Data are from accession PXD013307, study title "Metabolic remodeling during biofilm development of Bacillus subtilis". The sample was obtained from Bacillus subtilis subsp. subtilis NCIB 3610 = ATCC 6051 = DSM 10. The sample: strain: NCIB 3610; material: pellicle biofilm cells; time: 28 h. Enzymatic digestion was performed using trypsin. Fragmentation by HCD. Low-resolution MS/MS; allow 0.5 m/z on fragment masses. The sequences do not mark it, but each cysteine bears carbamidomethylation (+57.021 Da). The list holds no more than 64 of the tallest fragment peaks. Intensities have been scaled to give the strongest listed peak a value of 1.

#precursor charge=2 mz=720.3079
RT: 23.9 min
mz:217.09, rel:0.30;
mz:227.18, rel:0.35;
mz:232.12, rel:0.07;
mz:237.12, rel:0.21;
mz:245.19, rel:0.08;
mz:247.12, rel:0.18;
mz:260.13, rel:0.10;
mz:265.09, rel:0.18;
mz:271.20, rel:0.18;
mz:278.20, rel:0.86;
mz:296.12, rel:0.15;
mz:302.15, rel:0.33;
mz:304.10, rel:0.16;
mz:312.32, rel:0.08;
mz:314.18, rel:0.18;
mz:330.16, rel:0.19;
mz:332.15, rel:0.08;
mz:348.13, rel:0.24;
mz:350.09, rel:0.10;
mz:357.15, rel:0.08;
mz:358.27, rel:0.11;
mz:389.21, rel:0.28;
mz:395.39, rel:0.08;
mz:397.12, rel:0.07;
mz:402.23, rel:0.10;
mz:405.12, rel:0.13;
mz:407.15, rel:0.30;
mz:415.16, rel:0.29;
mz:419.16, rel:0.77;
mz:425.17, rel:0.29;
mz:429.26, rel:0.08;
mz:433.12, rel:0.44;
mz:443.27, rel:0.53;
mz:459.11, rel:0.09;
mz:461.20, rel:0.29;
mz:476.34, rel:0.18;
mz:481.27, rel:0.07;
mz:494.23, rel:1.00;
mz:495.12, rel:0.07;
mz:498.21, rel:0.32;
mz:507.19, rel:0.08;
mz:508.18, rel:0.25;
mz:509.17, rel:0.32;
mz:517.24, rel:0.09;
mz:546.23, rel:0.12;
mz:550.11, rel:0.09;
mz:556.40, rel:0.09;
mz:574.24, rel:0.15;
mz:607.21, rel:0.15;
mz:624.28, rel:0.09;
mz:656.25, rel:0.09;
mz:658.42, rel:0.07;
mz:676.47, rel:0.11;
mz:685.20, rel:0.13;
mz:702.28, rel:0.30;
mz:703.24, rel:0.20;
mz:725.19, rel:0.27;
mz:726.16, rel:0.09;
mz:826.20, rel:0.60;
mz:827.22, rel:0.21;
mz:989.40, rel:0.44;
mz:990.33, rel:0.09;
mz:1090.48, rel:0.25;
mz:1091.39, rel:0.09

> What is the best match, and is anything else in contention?
EGYTYTTDNYGR
How sure: near certain

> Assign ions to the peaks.
232.12 [y2] | 395.39 [y3] | 509.17 [y4] | 624.28 [y5] | 725.19 [y6] | 826.20 [y7] | 989.40 [y8] | 1090.48 [y9] | 350.09 [b3] | 607.21 [y5-NH3] | 332.15 [b3-H2O] | 433.12 [b4-H2O] | 726.16 [y6 iso1] | 827.22 [y7 iso1] | 990.33 [y8 iso1] | 1091.39 [y9 iso1]

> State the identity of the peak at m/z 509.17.
Identity of m/z 509.17: y4 - the last 4 residues (NYGR), charge 1+.

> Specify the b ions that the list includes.
b3.

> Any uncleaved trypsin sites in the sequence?
The peptide contains none.